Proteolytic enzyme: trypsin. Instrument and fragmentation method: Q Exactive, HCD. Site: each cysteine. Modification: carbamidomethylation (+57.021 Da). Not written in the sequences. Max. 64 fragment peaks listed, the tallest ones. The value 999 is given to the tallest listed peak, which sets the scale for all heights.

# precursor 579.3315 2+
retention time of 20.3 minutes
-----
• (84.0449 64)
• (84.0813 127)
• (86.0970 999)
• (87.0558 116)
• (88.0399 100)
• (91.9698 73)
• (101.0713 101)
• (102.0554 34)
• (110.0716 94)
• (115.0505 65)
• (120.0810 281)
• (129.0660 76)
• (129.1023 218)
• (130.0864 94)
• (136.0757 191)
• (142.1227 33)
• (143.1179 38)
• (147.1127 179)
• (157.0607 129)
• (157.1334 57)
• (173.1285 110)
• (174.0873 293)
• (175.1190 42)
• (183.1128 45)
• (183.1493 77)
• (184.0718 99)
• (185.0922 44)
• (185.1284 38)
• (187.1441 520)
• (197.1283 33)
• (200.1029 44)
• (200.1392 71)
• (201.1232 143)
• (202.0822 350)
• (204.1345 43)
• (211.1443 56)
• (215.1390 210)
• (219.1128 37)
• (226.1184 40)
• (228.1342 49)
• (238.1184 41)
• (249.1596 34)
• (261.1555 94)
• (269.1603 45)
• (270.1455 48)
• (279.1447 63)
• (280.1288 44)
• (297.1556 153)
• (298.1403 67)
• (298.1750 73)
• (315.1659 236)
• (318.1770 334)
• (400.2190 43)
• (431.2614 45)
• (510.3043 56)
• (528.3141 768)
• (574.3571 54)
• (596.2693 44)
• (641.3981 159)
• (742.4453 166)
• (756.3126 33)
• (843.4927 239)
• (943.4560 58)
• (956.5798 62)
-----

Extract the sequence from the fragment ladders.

A neutral mass of 1156.648 Da follows from the precursor at m/z 579.3315 with charge 2+.

The y series is read from the C-terminus and starts from water plus a proton (19.018):
y1 147.1127: +128.0949 = K
y2 204.1345: +57.0218 = G
y3 261.1555: +57.0210 = G
y4 318.1770: +57.0215 = G
y5 431.2614: +113.0844 = L/I
y6 528.3141: +97.0527 = P
y7 641.3981: +113.0840 = L/I
y8 742.4453: +101.0472 = T
y9 843.4927: +101.0474 = T
y10 956.5798: +113.0871 = L/I
Last y ion to whole peptide (MH+): 201.08 = possibly N + S

Stepping through the b ions from the N-terminus, beginning from a proton (1.007):
b2 202.0822: +201.0749 = possibly N + S
b3 315.1659: +113.0837 = L/I

What the steps support is [201.0749 Da]LTTLPLGGGK; they leave the rest open. Each L may be isoleucine.

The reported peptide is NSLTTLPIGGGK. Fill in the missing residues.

The gap of 201.0749 is NS, calculated 201.075.
Total: 1156.645 Da calculated, 1156.648 Da from the precursor.

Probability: 0.99
Peak assignments: Imm-K-NH3 (84.08), Imm-L/I (86.10), a1 (87.06), int. GG (115.05), y1-H2O (129.10), y1-NH3 (130.09), y1 (147.11), int. SL-CO (173.13), a2 (174.09), int. SL-H2O (183.11), int. LP-CO (183.15), b2-H2O (184.07), int. LT-CO (187.14), int. LT-H2O (197.13), int. SL (201.12), b2 (202.08), y2 (204.13), int. LP (211.14), int. LT (215.14), int. IGG (228.13), y3 (261.16), b3-H2O (297.16), b3-NH3 (298.14), b3 (315.17), y4 (318.18), y5 (431.26), y6 (528.31), y7 (641.40), y8 (742.45), y9 (843.49), y10 (956.58)